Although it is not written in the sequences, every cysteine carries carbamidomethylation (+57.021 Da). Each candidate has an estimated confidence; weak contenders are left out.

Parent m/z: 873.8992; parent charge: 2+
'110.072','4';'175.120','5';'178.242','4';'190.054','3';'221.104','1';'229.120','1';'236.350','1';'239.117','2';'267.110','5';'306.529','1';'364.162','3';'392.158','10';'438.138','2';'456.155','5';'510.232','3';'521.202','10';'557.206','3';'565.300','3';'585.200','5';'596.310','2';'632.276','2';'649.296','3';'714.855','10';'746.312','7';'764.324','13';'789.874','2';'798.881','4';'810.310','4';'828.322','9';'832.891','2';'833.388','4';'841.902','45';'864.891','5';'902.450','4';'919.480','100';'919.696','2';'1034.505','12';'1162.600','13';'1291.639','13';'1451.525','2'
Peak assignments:
mz,ion
175.12,y1 +R
919.48,y7
1034.51,y8 +D
1162.60,y9 +K
1291.64,y10 +E
714.86,y11²⁺ +H
190.05,b1 +[Acetyl]-M[Oxidation]
456.16,b3 +EH
585.20,b4 +E
828.32,b6 +KD
902.45,y7-NH3
392.16,b3-CH4SO
521.20,b4-CH4SO
649.30,b5-CH4SO
764.32,b6-CH4SO
810.31,b6-H2O
557.21,a4
841.90,precursor-CH4SO²⁺
864.89,precursor-H2O²⁺
267.11,int. EH
510.23,int. HEKD
110.07,H immonium
Peptide matches:
1) [Acetyl]-M[Oxidation]EHEKDPGWQYLR (confidence 0.99)
Modifications: acetylation on the N-terminus and oxidation on M1
Bonds covered: 7 of 12
From protein: Myosin-4 (unc-54, P02566)
Organism: Caenorhabditis elegans
Observed mass: 1745.784 Da

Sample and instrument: organism=Caenorhabditis elegans. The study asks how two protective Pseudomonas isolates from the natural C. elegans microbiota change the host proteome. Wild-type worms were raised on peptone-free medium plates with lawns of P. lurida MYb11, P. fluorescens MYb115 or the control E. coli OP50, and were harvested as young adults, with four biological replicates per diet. The sample: material: whole body; genotype: wild type; treatment: Escherichia coli OP50 (control); time: 12 h post L4 (young adult); medium: peptone-free medium plates. The protein sample was treated with trypsin for digestion. Spectra from Orbitrap Fusion Lumos, fragmentation method HCD.